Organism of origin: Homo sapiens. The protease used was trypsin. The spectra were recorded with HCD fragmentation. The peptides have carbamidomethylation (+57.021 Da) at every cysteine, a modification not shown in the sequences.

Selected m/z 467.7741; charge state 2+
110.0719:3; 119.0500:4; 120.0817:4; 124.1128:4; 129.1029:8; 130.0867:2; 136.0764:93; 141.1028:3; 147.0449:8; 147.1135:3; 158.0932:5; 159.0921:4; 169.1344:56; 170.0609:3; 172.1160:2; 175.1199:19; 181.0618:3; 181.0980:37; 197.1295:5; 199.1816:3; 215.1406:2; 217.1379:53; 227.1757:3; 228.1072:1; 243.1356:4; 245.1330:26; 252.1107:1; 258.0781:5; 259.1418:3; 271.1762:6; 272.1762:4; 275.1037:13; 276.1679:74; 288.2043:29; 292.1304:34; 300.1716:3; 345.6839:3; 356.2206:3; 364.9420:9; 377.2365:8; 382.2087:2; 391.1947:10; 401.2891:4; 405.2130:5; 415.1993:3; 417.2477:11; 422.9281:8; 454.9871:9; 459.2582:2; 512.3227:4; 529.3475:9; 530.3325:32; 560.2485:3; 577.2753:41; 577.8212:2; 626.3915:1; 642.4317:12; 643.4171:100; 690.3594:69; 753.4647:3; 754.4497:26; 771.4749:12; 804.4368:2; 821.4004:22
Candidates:
1. YQLLQ(deam)LR | very high, 99%
Mods: deamidation on Q5
Theoretical neutral mass: 933.5284 Da
Mass error: +5.6 ppm
Cleavages seen: 6 of 6
Stretches of unproven order: none
Ions assigned:
- y5, 643.4171
- immonium Y, 136.0764
- b2, 292.1304
- y4, 530.3325
- y2, 288.2043
- y6-NH3, 754.4497
- y1, 175.1199
- b2-NH3, 275.1037
- y6, 771.4749
- y3, 417.2477
- y2-NH3, 271.1762
- b3, 405.2130
- y1-NH3, 158.0932
- int LQ(deam), 243.1356
- y4-H2O, 512.3227
- int LLQ(deam), 356.2206
- int LL-CO, 199.1816
- int LL, 227.1757
- int LQ(deam)-CO, 215.1406
- prec-NH3++, 459.2582
- y5-NH3, 626.3915